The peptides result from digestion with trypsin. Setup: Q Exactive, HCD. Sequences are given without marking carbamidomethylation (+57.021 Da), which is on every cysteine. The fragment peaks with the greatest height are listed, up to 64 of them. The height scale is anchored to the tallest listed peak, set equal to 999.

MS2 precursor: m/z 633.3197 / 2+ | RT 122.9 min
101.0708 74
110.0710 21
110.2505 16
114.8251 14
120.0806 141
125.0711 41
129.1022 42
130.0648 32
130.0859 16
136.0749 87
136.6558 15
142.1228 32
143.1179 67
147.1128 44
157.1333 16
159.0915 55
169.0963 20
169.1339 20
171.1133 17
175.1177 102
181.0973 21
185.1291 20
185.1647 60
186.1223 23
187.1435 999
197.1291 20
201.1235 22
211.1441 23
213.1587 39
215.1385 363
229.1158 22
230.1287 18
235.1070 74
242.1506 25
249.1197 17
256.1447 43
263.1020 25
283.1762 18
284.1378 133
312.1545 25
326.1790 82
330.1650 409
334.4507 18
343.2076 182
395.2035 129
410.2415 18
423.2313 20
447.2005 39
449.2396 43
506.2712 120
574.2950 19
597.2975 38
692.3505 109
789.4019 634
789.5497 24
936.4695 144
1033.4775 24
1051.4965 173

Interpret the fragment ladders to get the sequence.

The precursor is at m/z 633.3197, its charge is 2+, and its neutral mass is 1264.625 Da.

Starting from water plus a proton (19.018), the y series reads from the C-terminus:
y1 175.1177: +156.0999 = R
y3 343.2076: +168.0899 = possibly A + P (order not shown)
y4 506.2712: +163.0636 = Y
y5 692.3505: +186.0793 = W
y6 789.4019: +97.0514 = P
y7 936.4695: +147.0676 = F
y8 1051.4965: +115.0270 = D
From the last y ion to the whole peptide (MH+): 214.14 = possibly L/I + T (order not shown)

The b ions, taken from the N-terminus, build up from a proton (1.007):
b2 215.1385: +214.1312 = possibly L/I + T (order not shown)
b3 330.1650: +115.0265 = D

The steps fix (214.1312 Da)DFPWY(168.0899 Da)R, where a mass stands for residues that they leave open.

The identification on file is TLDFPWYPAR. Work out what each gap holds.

The gap of 214.1312 is TL, calculated 214.132.
The gap of 168.0899 is PA, calculated 168.090.
The whole peptide comes to 1264.624 Da, against 1264.625 measured.

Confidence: 0.99
What each peak is: 187.1435: a2, 789.4019: y6, 330.1650: b3, 215.1385: b2, 343.2076: y3, 1051.4965: y8, 936.4695: y7, 120.0806: immonium F, 284.1378: int(PW), 395.2035: y6 2+, 506.2712: y4, 692.3505: y5, 175.1177: y1, 136.0749: immonium Y, 326.1790: y3-NH3, 235.1070: int(DF-CO), 159.0915: immonium W, 256.1447: int(PW-CO), 447.2005: int(PWY), 263.1020: int(DF), 312.1545: b3-H2O, 1033.4775: y8-H2O, 201.1235: int(LD-CO), 229.1158: int(LD), 169.0963: int(PA), 197.1291: b2-H2O